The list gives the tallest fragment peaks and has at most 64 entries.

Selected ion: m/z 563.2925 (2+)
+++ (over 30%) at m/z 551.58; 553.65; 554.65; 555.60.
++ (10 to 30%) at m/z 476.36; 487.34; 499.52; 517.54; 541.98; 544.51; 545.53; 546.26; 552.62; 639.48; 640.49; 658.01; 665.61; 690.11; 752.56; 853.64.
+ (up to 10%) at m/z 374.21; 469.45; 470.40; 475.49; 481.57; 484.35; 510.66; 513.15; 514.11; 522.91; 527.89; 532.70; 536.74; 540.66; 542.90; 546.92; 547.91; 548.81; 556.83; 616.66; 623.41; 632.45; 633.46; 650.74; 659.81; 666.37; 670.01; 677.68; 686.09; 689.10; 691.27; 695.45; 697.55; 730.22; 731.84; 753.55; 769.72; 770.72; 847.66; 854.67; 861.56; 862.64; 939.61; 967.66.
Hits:
1. TGNTLYSLEK (0.99)
Formula: C49H80N12O18 | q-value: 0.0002 | Precursor neutral mass: 1124.570 Da | Order not shown by the fragments: T1-G2, S7-K10
Assigned peaks: 476.36 y4; 639.48 y5; 752.56 y6; 853.64 y7; 967.66 y8; 374.21 b4; 487.34 b5; 475.49 y8-H2O++; 469.45 b5-H2O; 632.45 b6-H2O; 633.46 b6-NH3; 554.65 precursor-H2O++; 640.49 y5 M+1; 753.55 y6 M+1; 854.67 y7 M+1

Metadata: The specimen is from Selaginella moellendorffii. Experimental condition: run type: fraction series; material: green tissue; extract: native protein extract, size exclusion chromatography; fraction: SEC fraction 05. The protease used was trypsin. Recorded on Orbitrap Fusion Lumos. Expect fragment mass errors of up to 0.5 m/z.